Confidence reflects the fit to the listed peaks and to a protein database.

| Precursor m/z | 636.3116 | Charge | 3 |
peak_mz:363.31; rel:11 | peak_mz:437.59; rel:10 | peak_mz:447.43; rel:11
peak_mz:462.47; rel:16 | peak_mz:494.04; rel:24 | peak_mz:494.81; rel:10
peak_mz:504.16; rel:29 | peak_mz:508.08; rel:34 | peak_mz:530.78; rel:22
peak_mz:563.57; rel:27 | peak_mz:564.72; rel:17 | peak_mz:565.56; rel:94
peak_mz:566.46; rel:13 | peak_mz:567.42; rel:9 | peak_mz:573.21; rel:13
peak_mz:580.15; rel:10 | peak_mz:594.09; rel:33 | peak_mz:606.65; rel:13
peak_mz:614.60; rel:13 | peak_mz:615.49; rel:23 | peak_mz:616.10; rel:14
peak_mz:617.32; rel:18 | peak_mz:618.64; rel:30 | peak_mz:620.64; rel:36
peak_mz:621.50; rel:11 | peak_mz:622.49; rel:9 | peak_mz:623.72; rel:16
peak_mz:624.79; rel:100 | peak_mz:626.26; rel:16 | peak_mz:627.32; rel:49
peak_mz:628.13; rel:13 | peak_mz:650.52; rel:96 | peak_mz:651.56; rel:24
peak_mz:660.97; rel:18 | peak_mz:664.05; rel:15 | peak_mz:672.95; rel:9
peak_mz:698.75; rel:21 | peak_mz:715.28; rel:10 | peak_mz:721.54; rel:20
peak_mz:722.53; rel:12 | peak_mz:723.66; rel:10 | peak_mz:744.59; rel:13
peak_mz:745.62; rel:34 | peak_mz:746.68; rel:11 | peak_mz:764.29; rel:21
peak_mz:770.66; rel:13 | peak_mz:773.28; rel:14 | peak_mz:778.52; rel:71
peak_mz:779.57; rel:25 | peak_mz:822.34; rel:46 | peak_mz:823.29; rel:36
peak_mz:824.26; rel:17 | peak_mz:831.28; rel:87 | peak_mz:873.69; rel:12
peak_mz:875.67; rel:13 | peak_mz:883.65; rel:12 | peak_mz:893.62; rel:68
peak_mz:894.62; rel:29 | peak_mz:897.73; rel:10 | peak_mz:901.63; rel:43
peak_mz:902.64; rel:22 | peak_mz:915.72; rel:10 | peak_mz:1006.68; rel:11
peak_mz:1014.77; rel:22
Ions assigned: 363.31 [y3 +TDK], 462.47 [y4 +V], 563.57 [y5 +T], 650.52 [y6 +S], 721.54 [y7 +A], 778.52 [y8 +G], 893.62 [y9 +D], 447.43 [y9²⁺], 1006.68 [y10 +L], 504.16 [y10²⁺], 626.26 [y12²⁺ +LM], 831.28 [y16²⁺], 770.66 [b7], 901.63 [b8 +M], 1014.77 [b9 +L], 508.08 [b9²⁺], 565.56 [b10²⁺ +D], 594.09 [b11²⁺ +G], 672.95 [b13²⁺ +AS], 773.28 [b15²⁺ +TV], 620.64 [b12-H2O²⁺], 651.56 [y6 M+1], 722.53 [y7 M+1], 779.57 [y8 M+1], 894.62 [y9 M+1], 902.64 [b8 M+1]
Putative peptide: FVSGHELMLDGASTVTDK
Confidence in the match: 0.99
Close rivals: none in contention
Modifications: none
Formula: C82H131N21O29S

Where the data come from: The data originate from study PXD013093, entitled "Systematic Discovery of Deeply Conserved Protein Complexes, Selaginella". Source species: Selaginella moellendorffii. Conditions of this sample: run type: fraction series; material: green tissue; extract: native protein extract, size exclusion chromatography; fraction: SEC fraction 23. Digestion: trypsin. Mass spectrometer used: Orbitrap Fusion Lumos. Fragment masses are of low resolution, good to about 0.5 m/z.